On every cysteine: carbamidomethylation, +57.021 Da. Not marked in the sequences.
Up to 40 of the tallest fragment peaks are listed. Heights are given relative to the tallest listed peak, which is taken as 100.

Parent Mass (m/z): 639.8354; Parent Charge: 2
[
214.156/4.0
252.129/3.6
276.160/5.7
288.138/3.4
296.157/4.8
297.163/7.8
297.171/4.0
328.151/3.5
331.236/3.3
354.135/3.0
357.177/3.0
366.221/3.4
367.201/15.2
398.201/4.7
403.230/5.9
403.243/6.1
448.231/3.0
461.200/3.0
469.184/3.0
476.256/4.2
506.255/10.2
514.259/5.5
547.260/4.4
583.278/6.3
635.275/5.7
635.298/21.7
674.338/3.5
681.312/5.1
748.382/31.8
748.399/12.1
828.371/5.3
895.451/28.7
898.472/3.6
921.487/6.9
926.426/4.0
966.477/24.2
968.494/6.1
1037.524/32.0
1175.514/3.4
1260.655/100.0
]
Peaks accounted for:
y4	506.255
y5 +E	635.298
y6 +L	748.382
y7 +F	895.451
y7^2+	448.231
y9 +AA	1037.524
b3-NH3	296.157
b4-NH3	367.201
b5-NH3	514.259
a2	214.156
int. LAAF	403.230
Likeliest peptide: QLAAFLETETR (confident)
PTMs: none
Calculated monoisotopic mass: 1277.6616 Da
Explained intensity: 39%
Cleavages seen: 5 of 10
Observed mass: 1277.656 Da
Order not fixed by the main ion series: Q1-L2, T8-R11

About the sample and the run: Species: Caulobacter vibrioides NA1000. Experimental condition: strain: NA1000; medium: PYE. For digestion, trypsin was used. MS used: timsTOF Pro.